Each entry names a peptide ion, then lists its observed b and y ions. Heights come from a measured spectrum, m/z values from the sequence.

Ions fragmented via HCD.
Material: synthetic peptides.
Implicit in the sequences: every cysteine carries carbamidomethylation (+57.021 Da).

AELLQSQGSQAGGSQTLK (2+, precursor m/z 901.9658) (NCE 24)
147.113 [0.14] y1
201.087 [0.22] b2
260.197 [0.08] y2
314.171 [0.93] b3
361.245 [0.21] y3
427.255 [0.36] b4
555.314 [0.20] b5
576.335 [0.09] y5
633.357 [0.10] y6
642.346 [0.09] b6
688.842 [0.29] y14^2
690.378 [0.47] y7
745.384 [0.32] y15^2
761.415 [0.39] y8
770.404 [0.10] b7
827.426 [0.09] b8
889.474 [0.18] y9
976.506 [0.18] y10
1033.527 [0.89] y11
1113.553 [0.11] b11
1161.586 [0.25] y12
1248.618 [1.00] y13
1376.676 [0.40] y14

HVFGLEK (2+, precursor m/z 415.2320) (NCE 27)
147.113 [0.52] y1
237.135 [0.95] b2
276.155 [0.22] y2
384.203 [0.08] b3
389.239 [0.09] y3
441.224 [0.22] b4
446.261 [0.17] y4
554.309 [0.40] b5
593.329 [1.00] y5
683.351 [0.27] b6
692.398 [0.57] y6

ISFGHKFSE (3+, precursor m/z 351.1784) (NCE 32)
148.060 [1.00] y1
201.123 [0.06] b2
235.092 [0.43] y2
324.161 [0.40] y5^2
352.672 [0.72] y6^2
382.161 [0.06] y3
426.206 [0.32] y7^2
469.722 [0.12] y8^2
510.256 [1.00] y4
647.315 [0.23] y5
704.336 [0.79] y6
851.405 [0.04] y7

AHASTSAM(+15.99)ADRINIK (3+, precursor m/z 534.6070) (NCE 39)
147.113 [0.26] y1
209.103 [1.00] b2
244.166 [0.01] y4^2
260.197 [0.07] y2
278.130 [0.01] b6^2
280.140 [0.18] b3
322.216 [0.02] y5^2
367.172 [0.02] b4
374.240 [0.03] y3
379.730 [0.01] y6^2
415.248 [0.01] y7^2
468.220 [0.01] b5
487.324 [0.02] y4
488.766 [0.01] y8^2
524.284 [0.02] y9^2
555.252 [0.03] b6
558.249 [0.02] b11^2
567.800 [0.03] y10^2
614.791 [0.01] b12^2
618.324 [0.03] y11^2
626.289 [0.03] b7
643.425 [0.05] y5
661.840 [0.04] y12^2
671.812 [0.02] b13^2
697.359 [0.06] y13^2
758.452 [0.04] y6
829.489 [0.09] y7
976.524 [0.03] y8
1047.562 [0.02] y9

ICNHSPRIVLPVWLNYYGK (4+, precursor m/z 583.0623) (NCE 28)
147.113 [0.04] y1
204.134 [0.06] y2
274.122 [0.02] b2
367.198 [0.08] y3
379.198 [0.04] y6^2
397.554 [0.02] b10^3
429.905 [0.02] b11^3
472.237 [0.07] y7^2
489.751 [0.02] b8^2
524.954 [0.02] b13^3
530.261 [0.10] y4
539.285 [0.16] b9^2
570.298 [0.03] y9^2
595.827 [1.00] b10^2
644.304 [0.41] y5
693.887 [0.79] b12^2
757.388 [0.27] y6
786.927 [0.20] b13^2
943.467 [0.23] y7
1190.646 [0.04] b10
1386.767 [0.02] b12

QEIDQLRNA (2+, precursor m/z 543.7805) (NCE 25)
204.098 [0.22] y2
258.108 [0.38] b2
301.174 [0.02] y5^2
358.688 [0.06] y6^2
360.199 [0.51] y3
371.193 [0.15] b3
415.230 [0.15] y7^2
442.235 [0.04] b7^2
473.283 [0.42] y4
486.219 [0.09] b4
499.257 [0.17] b8^2
601.342 [0.44] y5
614.278 [0.03] b5
716.369 [1.00] y6
727.362 [0.03] b6
829.453 [0.76] y7
883.463 [0.23] b7
958.495 [0.10] y8

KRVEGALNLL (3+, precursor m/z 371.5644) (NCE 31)
132.102 [1.00] y1
245.186 [0.15] y2
321.190 [0.28] b6^2
377.732 [0.21] b7^2
434.754 [0.15] b8^2
513.314 [0.15] b4
641.373 [0.74] b6
754.457 [0.53] b7
868.500 [0.55] b8

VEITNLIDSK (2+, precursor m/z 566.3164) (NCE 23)
147.113 [0.06] y1
229.118 [1.00] b2
234.145 [0.11] y2
342.202 [0.15] b3
349.172 [0.14] y3
395.719 [0.01] y7^2
443.250 [0.07] b4
452.261 [0.15] y8^2
462.256 [0.12] y4
516.782 [0.04] y9^2
575.340 [0.06] y5
670.377 [0.06] b6
689.383 [0.15] y6
783.461 [0.03] b7
790.430 [0.40] y7
898.488 [0.02] b8
903.515 [0.70] y8
1032.557 [0.10] y9

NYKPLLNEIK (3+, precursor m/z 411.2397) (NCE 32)
136.074 [1.00] imm. Y
147.113 [0.42] y1
252.145 [0.01] y4^2
260.197 [0.34] y2
278.114 [0.03] b2
308.687 [0.02] y5^2
389.239 [0.07] y3
406.208 [0.03] b3
413.755 [0.13] y7^2
422.240 [0.01] b7^2
477.803 [0.05] y8^2
503.282 [0.51] y4
559.334 [0.01] y9^2
616.366 [0.26] y5
729.451 [0.07] y6
826.503 [0.32] y7
843.472 [0.01] b7
972.515 [0.01] b8